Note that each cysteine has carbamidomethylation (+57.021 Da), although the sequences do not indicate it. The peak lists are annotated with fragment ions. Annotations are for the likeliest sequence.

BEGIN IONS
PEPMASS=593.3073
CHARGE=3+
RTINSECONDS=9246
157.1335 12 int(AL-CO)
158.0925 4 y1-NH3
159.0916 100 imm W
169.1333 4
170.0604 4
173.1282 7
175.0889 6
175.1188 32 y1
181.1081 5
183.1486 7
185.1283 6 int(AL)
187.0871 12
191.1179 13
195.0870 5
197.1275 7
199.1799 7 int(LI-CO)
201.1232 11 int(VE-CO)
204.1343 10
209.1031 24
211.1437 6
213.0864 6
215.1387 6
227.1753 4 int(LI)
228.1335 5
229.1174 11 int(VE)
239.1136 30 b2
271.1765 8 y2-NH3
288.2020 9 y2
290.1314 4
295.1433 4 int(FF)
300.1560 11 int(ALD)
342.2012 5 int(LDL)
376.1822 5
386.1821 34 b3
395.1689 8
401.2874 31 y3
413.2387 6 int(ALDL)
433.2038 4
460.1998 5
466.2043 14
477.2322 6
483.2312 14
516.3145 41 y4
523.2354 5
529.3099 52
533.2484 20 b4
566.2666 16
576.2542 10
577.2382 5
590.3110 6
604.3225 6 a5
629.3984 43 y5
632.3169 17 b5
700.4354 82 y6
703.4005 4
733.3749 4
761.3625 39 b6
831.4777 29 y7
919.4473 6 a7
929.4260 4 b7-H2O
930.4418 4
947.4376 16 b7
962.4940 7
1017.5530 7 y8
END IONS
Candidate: THFFVEWMALDLIR
Reliability: confident, 99%
Chemical formula: C85H124N20O20S; Calculated monoisotopic mass: 1776.9021 Da; Precursor mass error: -1.2 ppm; Intensity explained: 68%; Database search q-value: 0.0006; Taxon: Cupriavidus metallidurans; Observed mass: 1776.900 Da; Order taken from the database: T1-H2

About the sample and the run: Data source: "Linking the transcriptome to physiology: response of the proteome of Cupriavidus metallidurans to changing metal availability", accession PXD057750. The material is from Cupriavidus metallidurans CH34. Sample details: medium: Tris-buffered mineral salt medium with sodium gluconate. Enzymatic digestion was performed using trypsin. Recorded with HCD fragmentation (instrument: Orbitrap Exploris 480).